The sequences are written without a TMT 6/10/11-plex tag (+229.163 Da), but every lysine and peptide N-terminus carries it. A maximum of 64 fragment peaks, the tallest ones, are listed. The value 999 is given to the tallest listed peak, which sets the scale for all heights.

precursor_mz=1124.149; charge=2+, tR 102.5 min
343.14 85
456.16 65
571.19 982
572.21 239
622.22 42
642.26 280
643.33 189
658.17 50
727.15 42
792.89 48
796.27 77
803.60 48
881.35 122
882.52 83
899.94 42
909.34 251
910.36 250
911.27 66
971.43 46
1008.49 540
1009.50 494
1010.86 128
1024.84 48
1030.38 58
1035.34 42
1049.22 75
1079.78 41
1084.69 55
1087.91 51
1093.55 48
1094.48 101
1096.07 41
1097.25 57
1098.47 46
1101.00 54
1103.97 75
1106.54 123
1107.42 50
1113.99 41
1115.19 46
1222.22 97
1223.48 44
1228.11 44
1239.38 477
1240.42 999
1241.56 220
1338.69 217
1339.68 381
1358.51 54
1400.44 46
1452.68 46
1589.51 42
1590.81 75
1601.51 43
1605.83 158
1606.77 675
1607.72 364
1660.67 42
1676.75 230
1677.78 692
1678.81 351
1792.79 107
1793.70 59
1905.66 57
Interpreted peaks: b_1+ at 343.14, b_2+ at 456.16, b_3+ at 571.19, b_3+ 13C at 572.21, b_4+ at 642.26, y_6+ at 658.17, b_6+ at 796.27, y_16++ at 803.60, a_7+ at 881.35, b_7+ at 909.34, y_9-NH3+ at 971.43, b_8+ at 1008.49, p-H2O++ at 1115.19, y_12+ at 1239.38, y_13+ at 1338.69, y_16+ at 1605.83, y_17+ at 1676.75
Sequence: LLDAPGIVPGPNSEVGTILR
Certainty: probable, 90%
Molecular formula: C98[13C]4H172N25[15N]O30 | Calculated mass: 2246.2837 Da | Bond coverage: 8 of 19 | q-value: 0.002 | Protein's organism: Homo sapiens

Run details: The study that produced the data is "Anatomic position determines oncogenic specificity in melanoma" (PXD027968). The sample derives from Homo sapiens. The peptides come from proteins digested with trypsin. The measurements used Orbitrap Fusion Lumos as the mass spectrometer and CID for fragmentation. Fragment m/z values are accurate only to about 0.5.